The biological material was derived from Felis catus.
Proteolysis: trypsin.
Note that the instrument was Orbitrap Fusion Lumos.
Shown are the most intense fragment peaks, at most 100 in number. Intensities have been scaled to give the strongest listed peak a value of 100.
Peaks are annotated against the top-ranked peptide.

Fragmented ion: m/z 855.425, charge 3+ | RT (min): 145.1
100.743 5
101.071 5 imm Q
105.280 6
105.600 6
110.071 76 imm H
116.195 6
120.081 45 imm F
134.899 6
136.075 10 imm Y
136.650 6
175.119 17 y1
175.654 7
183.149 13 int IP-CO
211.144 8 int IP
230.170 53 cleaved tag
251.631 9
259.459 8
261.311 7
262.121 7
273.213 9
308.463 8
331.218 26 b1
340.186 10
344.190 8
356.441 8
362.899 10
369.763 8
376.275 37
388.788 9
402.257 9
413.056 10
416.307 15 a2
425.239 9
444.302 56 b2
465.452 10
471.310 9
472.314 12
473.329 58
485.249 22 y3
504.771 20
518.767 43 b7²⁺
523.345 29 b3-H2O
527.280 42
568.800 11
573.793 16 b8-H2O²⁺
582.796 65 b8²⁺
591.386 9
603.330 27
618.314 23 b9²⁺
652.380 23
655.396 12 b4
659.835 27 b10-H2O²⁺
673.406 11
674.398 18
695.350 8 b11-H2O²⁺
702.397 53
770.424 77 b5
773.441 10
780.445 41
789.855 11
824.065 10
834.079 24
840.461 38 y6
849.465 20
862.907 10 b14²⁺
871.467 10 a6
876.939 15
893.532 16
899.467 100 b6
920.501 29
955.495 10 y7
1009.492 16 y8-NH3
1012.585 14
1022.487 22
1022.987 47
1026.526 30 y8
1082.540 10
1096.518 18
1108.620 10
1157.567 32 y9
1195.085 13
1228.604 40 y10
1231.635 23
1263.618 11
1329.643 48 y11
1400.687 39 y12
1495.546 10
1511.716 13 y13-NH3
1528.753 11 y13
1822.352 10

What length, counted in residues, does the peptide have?
Residues: 20.

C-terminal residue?
Arginine (R)

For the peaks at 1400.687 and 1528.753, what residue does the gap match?
The step is 128.066; glutamine (Q) has residue mass 128.059 and matches it.

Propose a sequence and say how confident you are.
(tmt)-TIPNDEHQATAMADIIEYFR (near certain)

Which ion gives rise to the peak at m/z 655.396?
m/z 655.396 is assigned as b4, that is, the first 4 residues (TIPN), charge 1+.

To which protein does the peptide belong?
Extracellular calcium-sensing receptor (CASR, A0ABI7YY68), residues 186 to 205; the same sequence is also encoded elsewhere (other genes: 1).

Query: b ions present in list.
b1, b2, b4, b5, b6, b7, b8, b9 and b14.

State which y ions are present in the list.
y1, y3, y6, y7, y8, y9, y10, y11, y12 and y13.